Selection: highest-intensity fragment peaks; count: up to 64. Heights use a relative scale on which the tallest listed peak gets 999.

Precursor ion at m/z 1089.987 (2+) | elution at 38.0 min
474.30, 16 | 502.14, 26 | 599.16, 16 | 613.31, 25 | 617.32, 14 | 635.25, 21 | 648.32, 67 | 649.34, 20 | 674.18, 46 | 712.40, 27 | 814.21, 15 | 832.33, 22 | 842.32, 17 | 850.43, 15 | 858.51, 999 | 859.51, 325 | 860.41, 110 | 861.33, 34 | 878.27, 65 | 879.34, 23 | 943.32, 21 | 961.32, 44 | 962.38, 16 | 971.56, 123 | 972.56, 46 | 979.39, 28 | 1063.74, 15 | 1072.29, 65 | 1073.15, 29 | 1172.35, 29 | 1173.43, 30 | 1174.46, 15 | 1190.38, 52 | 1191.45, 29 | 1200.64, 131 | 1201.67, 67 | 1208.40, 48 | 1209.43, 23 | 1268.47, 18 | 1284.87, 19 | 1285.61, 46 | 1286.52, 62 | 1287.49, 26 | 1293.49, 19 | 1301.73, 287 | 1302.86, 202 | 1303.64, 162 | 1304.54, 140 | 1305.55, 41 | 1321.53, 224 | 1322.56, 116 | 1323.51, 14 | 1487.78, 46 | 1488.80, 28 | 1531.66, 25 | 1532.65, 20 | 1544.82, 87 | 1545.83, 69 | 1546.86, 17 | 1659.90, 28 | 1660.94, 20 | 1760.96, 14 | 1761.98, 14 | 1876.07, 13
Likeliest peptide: E(me)C(cam)DTDGWTNDIPIC(cam)E(me)VVK (0.75); EC(cam)D(me)TDGWTNDIPIC(cam)E(me)VVK (0.10)
The peaks do not settle the modification site.
Protein's organism: Homo sapiens
Precursor neutral mass: 2177.959 Da
Ions assigned, assuming the first: 648.32 y5; 858.51 y7; 971.56 y8; 1200.64 y10; 1301.73 y11; 1487.78 y12; 1544.82 y13; 1659.90 y14; 635.25 b5; 878.27 b7; 979.39 b8; 1208.40 b10; 1321.53 b11; 1531.66 b13; 502.14 b4-18; 674.18 b6-18; 961.32 b8-18; 1190.38 b10-18; 649.34 y5+i; 859.51 y7+i; 879.34 b7+i; 962.38 b8-18+i; 972.56 y8+i; 1201.67 y10+i; 1209.43 b10+i; 1302.86 y11+i; 1322.56 b11+i; 1488.80 y12+i; 1532.65 b13+i; 1545.83 y13+i; 1660.94 y14+i

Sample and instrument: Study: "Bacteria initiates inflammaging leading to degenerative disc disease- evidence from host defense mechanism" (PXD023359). The specimen is from Homo sapiens. Conditions of this sample: clinical group: degenerated disc. Proteolysis: trypsin. Data were collected with CID fragmentation on LTQ Orbitrap Velos. Low-resolution MS/MS; allow 0.5 m/z on fragment masses.